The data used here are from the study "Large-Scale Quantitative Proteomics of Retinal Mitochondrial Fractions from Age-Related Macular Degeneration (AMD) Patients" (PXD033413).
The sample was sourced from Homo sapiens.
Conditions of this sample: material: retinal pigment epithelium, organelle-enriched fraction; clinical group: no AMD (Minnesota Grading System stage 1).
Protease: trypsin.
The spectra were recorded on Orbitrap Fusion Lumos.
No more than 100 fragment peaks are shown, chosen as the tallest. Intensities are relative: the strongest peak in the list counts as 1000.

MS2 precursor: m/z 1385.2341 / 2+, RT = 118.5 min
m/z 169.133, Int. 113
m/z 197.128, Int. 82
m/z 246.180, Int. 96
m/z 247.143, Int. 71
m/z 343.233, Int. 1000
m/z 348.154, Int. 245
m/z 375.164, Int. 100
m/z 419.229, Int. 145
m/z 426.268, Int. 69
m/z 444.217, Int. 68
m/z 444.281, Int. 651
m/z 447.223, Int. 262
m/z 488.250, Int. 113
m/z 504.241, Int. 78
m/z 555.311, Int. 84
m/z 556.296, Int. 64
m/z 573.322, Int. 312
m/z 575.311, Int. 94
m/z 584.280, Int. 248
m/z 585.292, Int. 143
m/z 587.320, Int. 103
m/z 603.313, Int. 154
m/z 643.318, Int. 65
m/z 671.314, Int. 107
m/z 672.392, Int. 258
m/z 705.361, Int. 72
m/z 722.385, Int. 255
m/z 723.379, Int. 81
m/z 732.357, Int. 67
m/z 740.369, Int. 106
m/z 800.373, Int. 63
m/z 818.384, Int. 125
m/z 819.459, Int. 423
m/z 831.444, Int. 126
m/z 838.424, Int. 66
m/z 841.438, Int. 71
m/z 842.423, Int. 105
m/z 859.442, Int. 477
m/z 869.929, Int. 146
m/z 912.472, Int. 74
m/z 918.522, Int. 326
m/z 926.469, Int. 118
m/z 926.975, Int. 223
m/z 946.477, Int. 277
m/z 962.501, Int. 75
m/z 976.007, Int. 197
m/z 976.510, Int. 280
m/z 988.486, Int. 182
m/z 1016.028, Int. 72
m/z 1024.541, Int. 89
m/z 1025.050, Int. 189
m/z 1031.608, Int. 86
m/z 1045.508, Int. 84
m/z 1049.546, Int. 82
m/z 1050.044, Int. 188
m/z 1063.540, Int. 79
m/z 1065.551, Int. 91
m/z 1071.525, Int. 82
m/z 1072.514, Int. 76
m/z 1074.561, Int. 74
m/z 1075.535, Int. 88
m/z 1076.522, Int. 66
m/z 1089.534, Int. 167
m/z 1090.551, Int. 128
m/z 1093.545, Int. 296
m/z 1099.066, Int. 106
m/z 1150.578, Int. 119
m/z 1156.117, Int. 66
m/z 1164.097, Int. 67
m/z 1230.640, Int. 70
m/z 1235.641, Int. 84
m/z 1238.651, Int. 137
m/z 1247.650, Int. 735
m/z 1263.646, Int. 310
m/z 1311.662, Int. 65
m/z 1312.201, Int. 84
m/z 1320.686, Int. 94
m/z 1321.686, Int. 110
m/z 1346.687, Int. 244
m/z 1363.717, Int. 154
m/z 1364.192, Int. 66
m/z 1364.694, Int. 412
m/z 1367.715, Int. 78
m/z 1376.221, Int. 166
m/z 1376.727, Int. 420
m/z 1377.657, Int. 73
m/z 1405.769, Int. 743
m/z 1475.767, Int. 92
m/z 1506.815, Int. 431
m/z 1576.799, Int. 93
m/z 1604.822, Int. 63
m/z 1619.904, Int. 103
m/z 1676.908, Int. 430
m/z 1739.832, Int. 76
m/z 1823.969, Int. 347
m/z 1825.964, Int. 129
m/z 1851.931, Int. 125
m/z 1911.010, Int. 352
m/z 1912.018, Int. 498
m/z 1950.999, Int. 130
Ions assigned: y3 = 343.233, y12 = 1405.769, y22++ = 1247.650, y4 = 444.281, y17 iso1 = 1912.018, b7 = 859.442, y13 = 1506.815, y15 = 1676.908, y7 = 819.459, p-NH3++ = 1376.727, b12 = 1364.694, y17 = 1911.010, y16 = 1823.969, y8 = 918.522, y5 = 573.322, b11 = 1263.646, b9 = 1093.545, b17++ iso1 = 976.510, b8 = 946.477, internal PSYV = 447.223, y6 = 672.392, b6 = 722.385, internal PSYVH = 584.280, internal PSY = 348.154, b12-H2O = 1346.687, b16++ iso1 = 926.975, b17++ = 976.007, y18++ iso1 = 1025.050, b18++ iso1 = 1050.044, p-H2O++ = 1376.221, b15++ = 869.929, internal FGLT = 419.229, y22-H2O++ = 1238.651, b17 = 1950.999, b19-NH3++ = 1090.551, a7 = 831.444, b16 = 1851.931, b10 = 1150.578, b16++ = 926.469, internal PNYI = 488.250, internal PV-CO = 169.133, internal PSYVHS = 671.314, b19++ = 1099.066, b7-NH3 = 842.423, y14 = 1619.904, internal PNYIV = 587.320, internal PNY = 375.164, y2 = 246.180, y19-NH3++ = 1065.551, y18++ = 1024.541, b9-H2O = 1075.535, y9 = 1031.608, y5-H2O = 555.311, internal PV = 197.128, b18++ = 1049.546, b6-NH3 = 705.361, y18-NH3++ = 1016.028, b7-H2O = 841.438, internal VF = 247.143, y4-H2O = 426.268, b9-NH3 = 1076.522, y5-NH3 = 556.296
Match: FKPSYVHSFGLTPNYIVFVETPVK 99%
Theoretical neutral mass: 2768.4578 Da | Precursor mass error: -1.5 ppm | Share of listed intensity explained: 81% | Protein match: Retinoid isomerohydrolase (RPE65, Q16518) | Species: Homo sapiens | Neutral mass: 2768.454 Da | Order not shown by the fragments: F1-K2, P3-V6, P13-Y15, V23-K24